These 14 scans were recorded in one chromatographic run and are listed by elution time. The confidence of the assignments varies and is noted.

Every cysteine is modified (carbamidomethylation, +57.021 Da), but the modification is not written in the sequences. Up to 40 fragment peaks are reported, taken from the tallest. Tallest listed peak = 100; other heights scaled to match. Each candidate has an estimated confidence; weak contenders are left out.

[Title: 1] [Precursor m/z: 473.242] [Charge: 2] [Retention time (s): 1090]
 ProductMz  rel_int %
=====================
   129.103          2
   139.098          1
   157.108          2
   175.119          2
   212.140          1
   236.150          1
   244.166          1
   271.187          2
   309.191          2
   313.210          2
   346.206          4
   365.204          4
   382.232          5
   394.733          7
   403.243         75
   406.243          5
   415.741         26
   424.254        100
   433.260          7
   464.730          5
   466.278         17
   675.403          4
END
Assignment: RRS[Phospho]PPPR
ID confidence: highly likely, 85%
Alternative assignments: something else - less likely, 15%
Calculated mass: 944.4705 Da | Order taken from the database: none
Interpreted peaks: 424.254 -> prec-H3PO4++; 466.278 -> y4; 382.232 -> b3-H3PO4; 464.730 -> prec-NH3++; 346.206 -> y6-H3PO4++; 313.210 -> b2; 157.108 -> y1-H2O; 175.119 -> y1

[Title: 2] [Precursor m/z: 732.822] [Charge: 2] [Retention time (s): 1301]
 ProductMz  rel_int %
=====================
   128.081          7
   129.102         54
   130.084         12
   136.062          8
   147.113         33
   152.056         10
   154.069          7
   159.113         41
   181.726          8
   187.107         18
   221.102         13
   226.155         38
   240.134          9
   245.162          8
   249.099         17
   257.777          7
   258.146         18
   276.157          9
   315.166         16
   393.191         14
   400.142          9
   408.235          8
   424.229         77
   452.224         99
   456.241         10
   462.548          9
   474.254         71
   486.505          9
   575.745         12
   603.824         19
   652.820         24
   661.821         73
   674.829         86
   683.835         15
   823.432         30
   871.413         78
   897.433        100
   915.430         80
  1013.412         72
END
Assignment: SVQHPSSTS[Phospho]PTEK
ID confidence: more likely than not, 70%
Alternative assignments: SVQHPSS[Phospho]TSPTEK - less likely, 15%; SVQHPS[Phospho]STSPTEK - less likely, 10%; SVQHPSST[Phospho]SPTEK - less likely, 5%
The peaks do not settle the modification site.
Interpreted peaks (top candidate): 452.224 -> b4; 915.430 -> y9-H3PO4; 424.229 -> a4; 1013.412 -> y9; 474.254 -> y4; 129.102 -> y1-H2O; 159.113 -> a2; 147.113 -> y1; 187.107 -> b2; 258.146 -> y2-H2O; 315.166 -> b3; 683.835 -> prec-H3PO4++; 130.084 -> y1-NH3; 575.745 -> y10++; 456.241 -> y4-H2O; 276.157 -> y2

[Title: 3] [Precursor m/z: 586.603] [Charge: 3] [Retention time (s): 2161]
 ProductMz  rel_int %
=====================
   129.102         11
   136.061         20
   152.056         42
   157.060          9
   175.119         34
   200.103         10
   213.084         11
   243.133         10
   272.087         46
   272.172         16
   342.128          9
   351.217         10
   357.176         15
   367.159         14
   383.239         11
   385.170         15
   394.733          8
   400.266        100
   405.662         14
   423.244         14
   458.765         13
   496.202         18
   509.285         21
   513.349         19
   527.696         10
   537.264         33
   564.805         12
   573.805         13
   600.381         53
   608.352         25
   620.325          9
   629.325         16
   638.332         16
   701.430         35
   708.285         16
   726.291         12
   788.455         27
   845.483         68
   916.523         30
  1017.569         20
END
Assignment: SS[Phospho]DLEETAGSTSIPKR
ID confidence: more likely than not, 70%
Alternative assignments: S[Phospho]SDLEETAGSTSIPKR - less likely, 30%
The peaks do not settle the modification site.
Interpreted peaks (top candidate): 400.266 -> y3; 845.483 -> y8; 600.381 -> y5; 272.087 -> b3-H3PO4; 701.430 -> y6; 175.119 -> y1; 916.523 -> y9; 788.455 -> y7; 509.285 -> y10++; 1017.569 -> y10; 513.349 -> y4; 638.332 -> y12++; 629.325 -> y12-H2O++; 385.170 -> b4-H3PO4; 423.244 -> y8++; 458.765 -> y9++; 573.805 -> y11++; 564.805 -> y11-H2O++; 383.239 -> y3-NH3; 351.217 -> y6++; 243.133 -> internal-LE; 157.060 -> b2-H3PO4; 394.733 -> y7++

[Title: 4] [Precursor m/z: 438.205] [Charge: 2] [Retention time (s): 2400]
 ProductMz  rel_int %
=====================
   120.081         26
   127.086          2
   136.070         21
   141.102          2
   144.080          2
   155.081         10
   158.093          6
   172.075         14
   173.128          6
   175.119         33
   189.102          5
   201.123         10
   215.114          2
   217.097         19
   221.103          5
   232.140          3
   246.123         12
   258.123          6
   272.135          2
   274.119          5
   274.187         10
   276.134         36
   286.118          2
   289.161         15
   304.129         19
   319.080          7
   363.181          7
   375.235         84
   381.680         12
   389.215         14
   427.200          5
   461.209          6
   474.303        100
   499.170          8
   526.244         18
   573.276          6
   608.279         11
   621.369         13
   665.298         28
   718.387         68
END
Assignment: SS[Phospho]FVTVR
ID confidence: about even, 50%
Alternative assignments: S[Phospho]SFVTVR - about even, 45%
The peaks do not settle the modification site.
Interpreted peaks (top candidate): 474.303 -> y4; 375.235 -> y3; 175.119 -> y1; 120.081 -> Imm-F; 304.129 -> b3-H3PO4; 389.215 -> prec-H3PO4++; 621.369 -> y5; 274.187 -> y2; 201.123 -> internal-VT; 158.093 -> y1-NH3; 173.128 -> internal-VT-CO

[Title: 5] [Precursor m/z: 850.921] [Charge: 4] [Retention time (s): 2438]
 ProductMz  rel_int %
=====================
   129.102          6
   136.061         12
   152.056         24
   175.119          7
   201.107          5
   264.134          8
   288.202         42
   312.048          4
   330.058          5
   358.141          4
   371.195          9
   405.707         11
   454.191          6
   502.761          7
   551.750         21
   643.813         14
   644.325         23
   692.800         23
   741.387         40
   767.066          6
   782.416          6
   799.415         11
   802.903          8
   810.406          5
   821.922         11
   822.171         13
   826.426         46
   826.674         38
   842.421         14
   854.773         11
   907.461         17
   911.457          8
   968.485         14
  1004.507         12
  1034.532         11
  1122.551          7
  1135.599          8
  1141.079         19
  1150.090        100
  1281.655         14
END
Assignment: QGRPTLQEGPGLQQKPRPEAEPPS[Phospho]PPSGDLR selected as M+1
ID confidence: highly likely, 90%
Calculated mass: 3398.6732 Da | Order taken from the database: Q1-E21, P22-S24, P26-D29
Interpreted peaks: 288.202 -> y2; 741.387 -> y7; 644.325 -> y6; 551.750 -> y10++; 1141.079 -> b21-NH3++; 907.461 -> y9-H3PO4; 842.421 -> y16-H3PO4++; 1004.507 -> y10-H3PO4; 405.707 -> y8-H3PO4++; 1034.532 -> y19-H3PO4++; 371.195 -> y7++; 502.761 -> y10-H3PO4++; 175.119 -> y1; 454.191 -> internal-PPSGD; 810.406 -> y8-H3PO4

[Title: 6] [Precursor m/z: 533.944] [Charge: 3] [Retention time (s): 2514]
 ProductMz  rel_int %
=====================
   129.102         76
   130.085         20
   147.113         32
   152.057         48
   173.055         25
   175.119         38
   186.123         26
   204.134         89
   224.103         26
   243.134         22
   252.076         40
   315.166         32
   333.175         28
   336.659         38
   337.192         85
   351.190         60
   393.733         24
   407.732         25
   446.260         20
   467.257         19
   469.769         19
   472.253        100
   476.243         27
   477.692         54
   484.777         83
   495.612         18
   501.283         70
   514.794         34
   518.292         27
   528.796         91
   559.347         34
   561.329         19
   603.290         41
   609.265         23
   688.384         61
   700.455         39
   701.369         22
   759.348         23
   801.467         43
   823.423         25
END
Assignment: ELWSLFDFIFPGK selected as M+1
ID confidence: more likely than not, 75%
Alternative assignments: something else - less likely, 25%
Interpreted peaks: 204.134 -> y2; 129.102 -> y1-H2O; 147.113 -> y1; 186.123 -> y2-H2O; 243.134 -> b2; 130.085 -> y1-NH3

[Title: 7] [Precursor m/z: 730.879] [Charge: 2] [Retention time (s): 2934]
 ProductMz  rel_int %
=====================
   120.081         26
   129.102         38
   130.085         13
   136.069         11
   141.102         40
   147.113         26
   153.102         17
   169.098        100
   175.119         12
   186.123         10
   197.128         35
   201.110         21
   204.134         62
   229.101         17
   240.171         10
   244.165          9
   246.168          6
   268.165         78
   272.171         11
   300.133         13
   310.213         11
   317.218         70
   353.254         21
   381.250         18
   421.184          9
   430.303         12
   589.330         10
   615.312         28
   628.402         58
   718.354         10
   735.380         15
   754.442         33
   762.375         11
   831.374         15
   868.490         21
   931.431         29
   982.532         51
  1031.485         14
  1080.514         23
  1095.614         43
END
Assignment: APVINNGS[Phospho]PTILGK
ID confidence: almost certain, 99%
Calculated mass: 1459.7436 Da | Order taken from the database: A1-P2, N5-S8, P9-T10
Interpreted peaks: 169.098 -> b2; 268.165 -> b3; 317.218 -> y3; 204.134 -> y2; 628.402 -> y6; 982.532 -> y10-H3PO4; 1095.614 -> y11-H3PO4; 141.102 -> a2; 129.102 -> y1-H2O; 197.128 -> internal-PV; 754.442 -> y8-H3PO4; 147.113 -> y1; 1080.514 -> y10; 353.254 -> a4; 868.490 -> y9-H3PO4; 381.250 -> b4; 735.380 -> b8-H3PO4; 130.085 -> y1-NH3; 430.303 -> y4; 310.213 -> internal-PVI; 186.123 -> y2-H2O; 240.171 -> a3

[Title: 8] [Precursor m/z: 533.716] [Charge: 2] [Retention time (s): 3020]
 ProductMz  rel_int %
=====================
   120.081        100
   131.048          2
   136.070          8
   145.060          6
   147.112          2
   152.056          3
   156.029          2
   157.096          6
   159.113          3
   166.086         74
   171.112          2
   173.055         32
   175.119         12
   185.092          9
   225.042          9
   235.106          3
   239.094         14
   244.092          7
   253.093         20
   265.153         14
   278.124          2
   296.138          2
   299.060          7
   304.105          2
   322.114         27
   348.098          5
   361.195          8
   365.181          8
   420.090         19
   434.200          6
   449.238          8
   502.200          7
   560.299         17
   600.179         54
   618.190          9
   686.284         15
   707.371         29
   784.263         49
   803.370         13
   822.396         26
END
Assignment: DHS[Phospho]PTPSVF
ID confidence: almost certain, 99%
Calculated mass: 1065.4168 Da | Order taken from the database: D1-H2, P4-T5, P6-S7
Interpreted peaks: 120.081 -> Imm-F; 166.086 -> y1; 600.179 -> b5-H2O; 784.263 -> b7-H2O; 322.114 -> b3-H3PO4; 253.093 -> b2; 420.090 -> b3; 265.153 -> y2; 803.370 -> b8-H3PO4; 185.092 -> internal-PS; 618.190 -> b5; 449.238 -> y4; 157.096 -> internal-PS-CO

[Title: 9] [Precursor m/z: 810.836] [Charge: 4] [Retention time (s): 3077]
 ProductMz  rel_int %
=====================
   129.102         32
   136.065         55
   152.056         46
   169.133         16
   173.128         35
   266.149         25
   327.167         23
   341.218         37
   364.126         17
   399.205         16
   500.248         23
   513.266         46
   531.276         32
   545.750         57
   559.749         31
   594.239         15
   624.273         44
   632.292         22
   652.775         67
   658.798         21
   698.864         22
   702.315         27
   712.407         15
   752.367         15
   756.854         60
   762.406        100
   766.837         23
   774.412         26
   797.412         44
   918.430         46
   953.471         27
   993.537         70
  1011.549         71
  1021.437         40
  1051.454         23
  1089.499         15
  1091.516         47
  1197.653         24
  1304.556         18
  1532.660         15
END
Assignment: S[Phospho]LGYHGSSYSPEGVEPVS[Phospho]PVS[Phospho]SPSLTHDK
ID confidence: less likely, 25%
Alternative assignments: SLGYHGSSYS[Phospho]PEGVEPVS[Phospho]PVS[Phospho]SPSLTHDK - less likely, 25%; SLGYHGSS[Phospho]YSPEGVEPVS[Phospho]PVSS[Phospho]PSLTHDK - less likely, 20%; SLGYHGS[Phospho]SYSPEGVEPVS[Phospho]PVS[Phospho]SPSLTHDK - less likely, 10%; something else - less likely, 20%
The peaks do not settle the modification site.
Interpreted peaks (top candidate): 652.775 -> b13-H3PO4++; 756.854 -> y14-H3PO4++; 797.412 -> y7; 624.273 -> b12-H3PO4++; 1021.437 -> b10-H3PO4; 129.102 -> y1-H2O; 559.749 -> b11-H3PO4++; 702.315 -> b14-H3PO4++; 953.471 -> y9-H3PO4; 500.248 -> y4; 766.837 -> b15-H3PO4++; 1051.454 -> y9; 658.798 -> y12-H3PO4++; 1304.556 -> b13-H3PO4; 364.126 -> internal-PVS[Phospho]; 399.205 -> y3; 1532.660 -> b15-H3PO4

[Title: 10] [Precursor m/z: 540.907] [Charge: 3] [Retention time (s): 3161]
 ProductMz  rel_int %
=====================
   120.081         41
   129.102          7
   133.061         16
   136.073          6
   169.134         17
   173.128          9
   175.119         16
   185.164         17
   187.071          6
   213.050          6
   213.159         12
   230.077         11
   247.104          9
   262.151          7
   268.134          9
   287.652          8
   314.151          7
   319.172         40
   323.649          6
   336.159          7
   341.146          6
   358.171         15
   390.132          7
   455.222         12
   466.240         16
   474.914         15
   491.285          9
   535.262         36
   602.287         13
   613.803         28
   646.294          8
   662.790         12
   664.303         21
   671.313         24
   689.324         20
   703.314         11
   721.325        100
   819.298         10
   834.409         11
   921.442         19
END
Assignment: KDNPFSLGES[Phospho]FGSR
ID confidence: almost certain, 99%
Calculated mass: 1619.6981 Da | Order taken from the database: K1-N3, G8-S10
Interpreted peaks: 721.325 -> y7-H3PO4; 120.081 -> Imm-F; 319.172 -> y3; 535.262 -> y5-H3PO4; 671.313 -> b6-H2O; 664.303 -> y6-H3PO4; 689.324 -> b6; 921.442 -> y9-H3PO4; 466.240 -> y4; 175.119 -> y1; 358.171 -> b3; 602.287 -> b5; 455.222 -> b4; 834.409 -> y8-H3PO4; 230.077 -> internal-DN; 819.298 -> y7; 268.134 -> y5-H3PO4++; 336.159 -> b6-H2O++; 262.151 -> y2; 187.071 -> internal-GE; 341.146 -> b3-NH3

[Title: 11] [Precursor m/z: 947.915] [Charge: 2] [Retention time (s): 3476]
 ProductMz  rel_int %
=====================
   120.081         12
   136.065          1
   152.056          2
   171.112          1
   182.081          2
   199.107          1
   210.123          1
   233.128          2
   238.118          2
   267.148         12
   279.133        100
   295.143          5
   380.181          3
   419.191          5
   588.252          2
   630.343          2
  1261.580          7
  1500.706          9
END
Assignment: FFSSETTAAHS[Phospho]LVGTPY
ID confidence: less likely, 35%
Alternative assignments: FFSS[Phospho]ETTAAHSLVGTPY - less likely, 20%; FFS[Phospho]SETTAAHSLVGTPY - less likely, 15%; FFSSET[Phospho]TAAHSLVGTPY - less likely, 10%; something else - less likely, 20%
The peaks do not settle the modification site.
Interpreted peaks (top candidate): 279.133 -> y2; 120.081 -> Imm-F; 267.148 -> a2; 1261.580 -> b12-H3PO4; 419.191 -> y4-H2O; 295.143 -> b2; 380.181 -> y3; 182.081 -> y1; 171.112 -> internal-TP-CO; 199.107 -> internal-TP

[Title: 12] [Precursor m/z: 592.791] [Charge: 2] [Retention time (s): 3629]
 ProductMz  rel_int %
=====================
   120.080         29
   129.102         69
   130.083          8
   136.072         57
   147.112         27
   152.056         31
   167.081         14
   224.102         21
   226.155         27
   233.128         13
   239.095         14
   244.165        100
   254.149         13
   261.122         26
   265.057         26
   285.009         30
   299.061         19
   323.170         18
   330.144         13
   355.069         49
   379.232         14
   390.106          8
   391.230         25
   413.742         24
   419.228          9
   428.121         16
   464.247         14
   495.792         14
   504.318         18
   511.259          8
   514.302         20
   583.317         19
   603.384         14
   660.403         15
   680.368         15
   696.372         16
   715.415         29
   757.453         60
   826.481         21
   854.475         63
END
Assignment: YPS[Phospho]PGVLFPK
ID confidence: almost certain, 99%
Calculated mass: 1183.5679 Da | Order taken from the database: none
Interpreted peaks: 244.165 -> y2; 129.102 -> y1-H2O; 757.453 -> y7; 120.080 -> Imm-F; 226.155 -> y2-H2O; 147.112 -> y1; 261.122 -> b2; 265.057 -> internal-PS[Phospho]; 391.230 -> y3; 413.742 -> y8-H3PO4++; 826.481 -> y8-H3PO4; 514.302 -> internal-PGVLF; 504.318 -> y4; 696.372 -> b7-H3PO4; 428.121 -> b3; 660.403 -> y6; 603.384 -> y5; 379.232 -> y7++; 330.144 -> b3-H3PO4; 233.128 -> a2; 254.149 -> internal-PGV; 511.259 -> y9++

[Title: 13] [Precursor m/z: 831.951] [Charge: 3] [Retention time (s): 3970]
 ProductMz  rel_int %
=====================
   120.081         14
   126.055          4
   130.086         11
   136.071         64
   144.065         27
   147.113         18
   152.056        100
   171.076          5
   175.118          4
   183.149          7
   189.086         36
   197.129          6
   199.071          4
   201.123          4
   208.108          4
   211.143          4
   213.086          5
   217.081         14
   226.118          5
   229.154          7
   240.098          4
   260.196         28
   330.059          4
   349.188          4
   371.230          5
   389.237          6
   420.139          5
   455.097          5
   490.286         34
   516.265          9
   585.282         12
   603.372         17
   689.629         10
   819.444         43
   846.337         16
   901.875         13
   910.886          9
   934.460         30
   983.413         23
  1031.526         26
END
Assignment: DTYS[Phospho]DRS[Phospho]GS[Phospho]SS[Phospho]PDSEITELK
ID confidence: less likely, 15%
Alternative assignments: DTYS[Phospho]DRSGS[Phospho]S[Phospho]S[Phospho]PDSEITELK - less likely, 10%; DTYS[Phospho]DRS[Phospho]GSS[Phospho]S[Phospho]PDSEITELK - less likely, 10%; DTYSDRS[Phospho]GS[Phospho]S[Phospho]S[Phospho]PDSEITELK - less likely, 5%; something else - about even, 60%
The peaks do not settle the modification site.
Interpreted peaks (top candidate): 819.444 -> y7; 189.086 -> a2; 490.286 -> y4; 260.196 -> y2; 1031.526 -> y9; 147.113 -> y1; 603.372 -> y5; 217.081 -> b2; 130.086 -> y1-NH3; 516.265 -> y9++; 389.237 -> y3; 371.230 -> y3-H2O; 213.086 -> internal-PD; 199.071 -> b2-H2O

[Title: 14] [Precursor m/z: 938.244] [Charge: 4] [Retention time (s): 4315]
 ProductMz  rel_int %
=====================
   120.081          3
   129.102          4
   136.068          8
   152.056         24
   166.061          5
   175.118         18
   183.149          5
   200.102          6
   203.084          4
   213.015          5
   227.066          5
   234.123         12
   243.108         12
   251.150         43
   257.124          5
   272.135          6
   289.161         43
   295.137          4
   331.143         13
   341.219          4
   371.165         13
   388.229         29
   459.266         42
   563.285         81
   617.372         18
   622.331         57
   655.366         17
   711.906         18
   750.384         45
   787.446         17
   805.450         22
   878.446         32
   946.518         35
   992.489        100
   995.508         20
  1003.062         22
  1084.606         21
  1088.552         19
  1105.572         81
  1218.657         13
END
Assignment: LHPGLVSTPIS[Phospho]PQLVNQQLVMAQLLNQQYAVNR
ID confidence: highly likely, 90%
Calculated mass: 3748.9488 Da | Order taken from the database: L1-H2, P3-V6, S7-T8, P9-Q18, L19-Q23
Interpreted peaks: 992.489 -> y8; 1105.572 -> y9; 622.331 -> y5; 750.384 -> y6; 251.150 -> b2; 289.161 -> y2; 459.266 -> y4; 946.518 -> b18-H3PO4++; 878.446 -> y7; 388.229 -> y3; 1003.062 -> b19-H3PO4++; 805.450 -> b8; 1084.606 -> b11-H3PO4; 995.508 -> b18++; 1088.552 -> y9-NH3; 617.372 -> b6; 711.906 -> b14-H3PO4++; 175.118 -> y1; 655.366 -> b13-H3PO4++; 787.446 -> b8-H2O; 331.143 -> internal-MAQ; 371.165 -> internal-NQQ; 1218.657 -> y10; 243.108 -> internal-NQ; 200.102 -> internal-AQ; 272.135 -> y2-NH3; 257.124 -> internal-QQ; 341.219 -> internal-QLV; 203.084 -> internal-MA

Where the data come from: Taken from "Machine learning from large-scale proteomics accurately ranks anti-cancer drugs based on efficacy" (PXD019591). organism=Homo sapiens. Proteomic and phosphoproteomic profiling of a panel of AML, esophageal and hepatocellular carcinoma cell lines, each grown in three independent cultures, to train a machine learning model that ranks anti-cancer drugs by efficacy. Runs are basal profiles without drug treatment. Urea lysis, trypsin digestion, Oasis HLB desalting, TiO2 phosphopeptide enrichment; LC-MS/MS on Dionex UltiMate 3000 with Q Exactive Plus, 60 min gradient, data-dependent HCD acquisition. Experimental condition: material: cancer cell line. Cleavage enzyme: trypsin. The instrument used was Q Exactive Plus.